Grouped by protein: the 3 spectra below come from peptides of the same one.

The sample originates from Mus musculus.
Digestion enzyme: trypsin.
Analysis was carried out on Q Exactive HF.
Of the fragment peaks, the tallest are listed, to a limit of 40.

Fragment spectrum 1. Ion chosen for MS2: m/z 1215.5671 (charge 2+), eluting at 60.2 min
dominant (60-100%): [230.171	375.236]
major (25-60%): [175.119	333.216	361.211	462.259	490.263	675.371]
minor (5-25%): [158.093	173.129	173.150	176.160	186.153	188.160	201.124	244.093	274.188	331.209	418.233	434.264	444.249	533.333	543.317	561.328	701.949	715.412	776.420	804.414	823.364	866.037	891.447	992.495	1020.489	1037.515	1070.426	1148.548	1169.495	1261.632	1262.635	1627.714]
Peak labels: y1 = 175.119, y2 = 274.188, y3 = 375.236, y4 = 490.263, y7 = 823.364, y9 = 1070.426, y10 = 1169.495, b1 = 361.211, b2 = 462.259, b3 = 561.328, b4 = 675.371, b5 = 804.414, b6 = 891.447, b7 = 1020.489, b8 = 1148.548, b9 = 1261.632, y1-NH3 = 158.093, b2-H2O = 444.249, b3-H2O = 543.317, a1 = 333.216, a2 = 434.264, a3 = 533.333, a5 = 776.420, a7 = 992.495, TV-CO internal = 173.129, TV internal = 201.124, NE internal = 244.093, intact tag = 230.171, b9 iso1 = 1262.635
Best match: [TMT6plex]-MTVNESEQLVSC[Carbamidomethyl]SMDDTVR (99%)

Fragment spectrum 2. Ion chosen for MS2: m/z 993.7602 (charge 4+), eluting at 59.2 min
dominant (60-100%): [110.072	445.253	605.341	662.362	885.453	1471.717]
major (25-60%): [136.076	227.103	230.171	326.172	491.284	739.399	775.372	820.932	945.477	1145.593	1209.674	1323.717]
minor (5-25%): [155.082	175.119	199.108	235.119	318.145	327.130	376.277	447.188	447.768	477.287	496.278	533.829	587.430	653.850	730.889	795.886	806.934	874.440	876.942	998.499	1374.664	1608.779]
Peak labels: y1 = 175.119, y4 = 445.253, y8 = 775.372, y9 = 874.440, y10 = 945.477, y12 = 1145.593, y15 = 1374.664, y16 = 1471.717, y17 = 1608.779, b1 = 587.430, b3 2+ = 447.768, b4 2+ = 491.284, b6 = 1209.674, b6 2+ = 605.341, b7 = 1323.717, b7 2+ = 662.362, b9 2+ = 739.399, b10 2+ = 820.932, b11 2+ = 885.453, b13 2+ = 998.499, y17-H2O 2+ = 795.886, b7-NH3 2+ = 653.850, b9-NH3 2+ = 730.889, b11-NH3 2+ = 876.942, PG internal = 155.082, EP-CO internal = 199.108, EP internal = 227.103, HP internal = 235.119, PGY internal = 318.145, PEV internal = 326.172, DNP internal = 327.130, PGYE internal = 447.188, PEVVA internal = 496.278, imm(H) = 110.072, imm(Y) = 136.076, intact tag = 230.171
Best match: [TMT6plex]-K[TMT6plex]C[Carbamidomethyl]FSIDNPGYEPEVVAVHPGGDTVAVGGTDGNVR (99%)

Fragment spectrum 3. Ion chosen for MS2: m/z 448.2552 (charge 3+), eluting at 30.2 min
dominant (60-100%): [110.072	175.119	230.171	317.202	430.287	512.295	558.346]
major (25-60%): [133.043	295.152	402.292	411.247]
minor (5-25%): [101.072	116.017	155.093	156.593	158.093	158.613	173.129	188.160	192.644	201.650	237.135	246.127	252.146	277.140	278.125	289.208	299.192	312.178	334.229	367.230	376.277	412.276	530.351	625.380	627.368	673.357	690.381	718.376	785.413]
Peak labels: y1 = 175.119, y2 = 312.178, y2 2+ = 156.593, y3 = 411.247, y4 = 512.295, y5 = 625.380, y6 = 785.413, b1 = 317.202, b2 = 430.287, b3 = 558.346, b4 = 718.376, y1-NH3 = 158.093, y2-NH3 = 295.152, b2-H2O = 412.276, a1 = 289.208, a2 = 402.292, a3 = 530.351, a4 = 690.381, VH internal = 237.135, imm(Q) = 101.072, imm(H) = 110.072, imm(C(cam)) = 133.043, intact tag = 230.171
Best match: [TMT6plex]-SIQC[Carbamidomethyl]LTVHR (99%)

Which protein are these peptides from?
WD repeat-containing protein 1 (Wdr1, O88342).

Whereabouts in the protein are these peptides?
SIQCLTVHR (322-330), MTVNESEQLVSCSMDDTVR (371-389), KCFSIDNPGYEPEVVAVHPGGDTVAVGGTDGNVR (437-470).

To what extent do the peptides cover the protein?
Sequence coverage is 10% (62 of 606 residues).